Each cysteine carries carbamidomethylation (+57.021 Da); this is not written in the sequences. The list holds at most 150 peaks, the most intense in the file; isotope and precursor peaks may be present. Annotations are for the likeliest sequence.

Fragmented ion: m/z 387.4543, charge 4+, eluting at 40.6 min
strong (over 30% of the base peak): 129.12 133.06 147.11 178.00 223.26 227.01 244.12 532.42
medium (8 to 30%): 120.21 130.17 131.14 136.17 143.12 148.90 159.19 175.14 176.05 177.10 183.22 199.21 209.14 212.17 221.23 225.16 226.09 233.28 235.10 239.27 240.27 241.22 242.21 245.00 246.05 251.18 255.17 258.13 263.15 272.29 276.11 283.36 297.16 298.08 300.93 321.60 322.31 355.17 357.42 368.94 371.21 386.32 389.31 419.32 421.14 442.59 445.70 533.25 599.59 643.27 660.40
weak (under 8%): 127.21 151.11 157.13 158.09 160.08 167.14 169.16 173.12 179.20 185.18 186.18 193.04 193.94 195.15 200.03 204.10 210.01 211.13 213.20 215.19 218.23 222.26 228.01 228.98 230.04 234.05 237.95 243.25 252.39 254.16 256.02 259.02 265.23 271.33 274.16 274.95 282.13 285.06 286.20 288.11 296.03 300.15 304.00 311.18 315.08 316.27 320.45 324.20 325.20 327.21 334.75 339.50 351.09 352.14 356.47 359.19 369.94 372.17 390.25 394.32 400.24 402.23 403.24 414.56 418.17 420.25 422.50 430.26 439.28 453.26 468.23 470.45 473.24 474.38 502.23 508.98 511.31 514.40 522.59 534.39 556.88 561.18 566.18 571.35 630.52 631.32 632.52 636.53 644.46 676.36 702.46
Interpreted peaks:
129.12: y1-H2O
147.11: y1
371.21: b3
225.16: b2-NH3
276.11: y2
Assignment: LKECCEKPLLEK [fairly confident]; alternatively AAFPPPEQKTAFDK [doubtful]
Modifications: only the fixed ones | Calculated monoisotopic mass: 1545.7895 Da | Explained intensity: 12% | Bonds covered: 3 of 11 | Observed mass: 1545.788 Da | Residues whose order the peaks leave open: L1-E3, C4-L10

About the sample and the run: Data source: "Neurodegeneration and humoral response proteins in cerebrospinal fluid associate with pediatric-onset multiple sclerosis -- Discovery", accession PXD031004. Source organism: Homo sapiens. Sample details: material: cerebrospinal fluid; time: first demyelinating attack. Peptides were generated by digestion with trypsin. MS used: Orbitrap Fusion. Fragment tolerance: 0.5 m/z.